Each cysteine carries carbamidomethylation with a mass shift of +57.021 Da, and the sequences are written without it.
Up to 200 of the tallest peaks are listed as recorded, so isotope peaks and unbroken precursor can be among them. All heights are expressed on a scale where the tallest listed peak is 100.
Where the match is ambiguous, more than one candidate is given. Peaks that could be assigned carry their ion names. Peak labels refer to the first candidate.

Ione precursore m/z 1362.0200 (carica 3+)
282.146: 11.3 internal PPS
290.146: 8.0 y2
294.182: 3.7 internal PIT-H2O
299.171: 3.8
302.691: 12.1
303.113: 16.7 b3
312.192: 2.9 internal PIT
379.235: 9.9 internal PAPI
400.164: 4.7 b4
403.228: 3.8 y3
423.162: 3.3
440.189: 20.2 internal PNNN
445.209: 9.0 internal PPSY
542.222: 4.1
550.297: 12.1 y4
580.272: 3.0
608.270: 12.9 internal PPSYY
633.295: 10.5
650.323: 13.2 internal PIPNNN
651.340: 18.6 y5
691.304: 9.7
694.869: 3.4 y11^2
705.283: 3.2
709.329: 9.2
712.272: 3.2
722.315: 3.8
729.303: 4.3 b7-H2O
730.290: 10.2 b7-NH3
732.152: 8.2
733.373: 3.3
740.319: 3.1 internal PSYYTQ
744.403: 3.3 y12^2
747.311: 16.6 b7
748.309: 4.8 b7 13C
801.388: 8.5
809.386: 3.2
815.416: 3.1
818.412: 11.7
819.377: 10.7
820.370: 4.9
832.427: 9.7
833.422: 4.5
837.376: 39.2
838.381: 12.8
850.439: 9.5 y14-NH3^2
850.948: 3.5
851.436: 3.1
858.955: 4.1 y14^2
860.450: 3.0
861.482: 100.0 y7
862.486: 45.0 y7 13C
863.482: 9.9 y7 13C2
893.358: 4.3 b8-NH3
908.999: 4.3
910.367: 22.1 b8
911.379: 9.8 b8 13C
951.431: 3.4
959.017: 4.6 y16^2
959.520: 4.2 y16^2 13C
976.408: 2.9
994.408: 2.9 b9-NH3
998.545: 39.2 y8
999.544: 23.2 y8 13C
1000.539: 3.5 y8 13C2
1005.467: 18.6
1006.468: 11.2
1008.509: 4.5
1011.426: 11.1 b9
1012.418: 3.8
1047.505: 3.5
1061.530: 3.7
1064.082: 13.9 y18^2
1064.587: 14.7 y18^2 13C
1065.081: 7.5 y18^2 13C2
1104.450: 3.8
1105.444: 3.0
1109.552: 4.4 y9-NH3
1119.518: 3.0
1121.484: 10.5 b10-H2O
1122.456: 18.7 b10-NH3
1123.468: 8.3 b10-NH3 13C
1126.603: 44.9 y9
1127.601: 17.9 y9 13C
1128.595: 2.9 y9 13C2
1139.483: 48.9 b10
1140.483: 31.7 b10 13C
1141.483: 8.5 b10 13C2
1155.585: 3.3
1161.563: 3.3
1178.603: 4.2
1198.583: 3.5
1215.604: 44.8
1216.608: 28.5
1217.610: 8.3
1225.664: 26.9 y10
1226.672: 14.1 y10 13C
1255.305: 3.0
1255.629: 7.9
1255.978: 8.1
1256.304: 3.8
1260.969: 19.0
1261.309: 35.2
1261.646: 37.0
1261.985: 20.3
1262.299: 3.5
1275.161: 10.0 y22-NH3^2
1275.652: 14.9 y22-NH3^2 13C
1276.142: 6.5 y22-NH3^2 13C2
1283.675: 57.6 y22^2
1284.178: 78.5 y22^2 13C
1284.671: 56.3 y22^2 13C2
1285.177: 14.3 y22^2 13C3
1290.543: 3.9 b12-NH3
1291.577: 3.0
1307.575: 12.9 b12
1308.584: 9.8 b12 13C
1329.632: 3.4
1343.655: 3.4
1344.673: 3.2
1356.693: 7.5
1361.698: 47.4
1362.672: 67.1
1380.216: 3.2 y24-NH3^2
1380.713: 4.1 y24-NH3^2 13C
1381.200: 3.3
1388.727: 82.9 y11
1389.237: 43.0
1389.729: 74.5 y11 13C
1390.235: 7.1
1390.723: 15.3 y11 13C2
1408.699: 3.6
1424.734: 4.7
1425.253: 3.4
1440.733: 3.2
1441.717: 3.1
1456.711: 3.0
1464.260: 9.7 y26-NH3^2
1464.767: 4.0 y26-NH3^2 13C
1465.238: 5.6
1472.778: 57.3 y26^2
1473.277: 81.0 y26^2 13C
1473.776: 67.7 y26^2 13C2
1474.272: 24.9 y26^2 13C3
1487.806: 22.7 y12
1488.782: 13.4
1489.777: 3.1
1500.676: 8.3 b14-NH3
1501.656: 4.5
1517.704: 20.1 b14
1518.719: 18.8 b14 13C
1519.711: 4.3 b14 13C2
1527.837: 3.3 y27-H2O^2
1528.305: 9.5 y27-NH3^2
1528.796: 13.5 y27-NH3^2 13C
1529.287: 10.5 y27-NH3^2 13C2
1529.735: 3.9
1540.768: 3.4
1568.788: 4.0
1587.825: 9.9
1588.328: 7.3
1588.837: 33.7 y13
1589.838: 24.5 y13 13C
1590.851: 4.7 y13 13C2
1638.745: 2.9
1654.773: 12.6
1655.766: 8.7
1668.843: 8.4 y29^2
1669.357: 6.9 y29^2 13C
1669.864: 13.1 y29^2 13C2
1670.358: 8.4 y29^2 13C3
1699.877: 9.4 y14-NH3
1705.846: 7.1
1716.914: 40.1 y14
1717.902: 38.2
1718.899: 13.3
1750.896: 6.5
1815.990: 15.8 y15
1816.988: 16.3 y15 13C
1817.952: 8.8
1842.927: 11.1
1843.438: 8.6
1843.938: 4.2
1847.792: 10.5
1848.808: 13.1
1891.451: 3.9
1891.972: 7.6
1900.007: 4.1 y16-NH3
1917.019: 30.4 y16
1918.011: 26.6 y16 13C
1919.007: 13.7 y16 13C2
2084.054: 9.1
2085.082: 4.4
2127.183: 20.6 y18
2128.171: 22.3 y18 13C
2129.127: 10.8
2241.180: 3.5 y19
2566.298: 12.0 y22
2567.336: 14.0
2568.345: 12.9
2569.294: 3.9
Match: GMNPPSYYTQPAPIPNNNPITVQTVYVQHPITFLDR with an M+1 precursor (likely); or GMNPPSYYTQPAPIPNN[Deamidated]NPITVQTVYVQHPITFLDR (long shot); or GMNPPSYYTQPAPIPNNN[Deamidated]PITVQTVYVQHPITFLDR (long shot)

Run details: This sample is of Homo sapiens origin. Sample details: strain: OVISE; material: cultured cells; genotype: ARID1A mutant with tet-inducible wild-type ARID1A; treatment: vehicle (DMSO); time: 96 h; medium: RPMI 1640 with 10% fetal calf serum. Digestion was done with trypsin. Precursors were fragmented using HCD.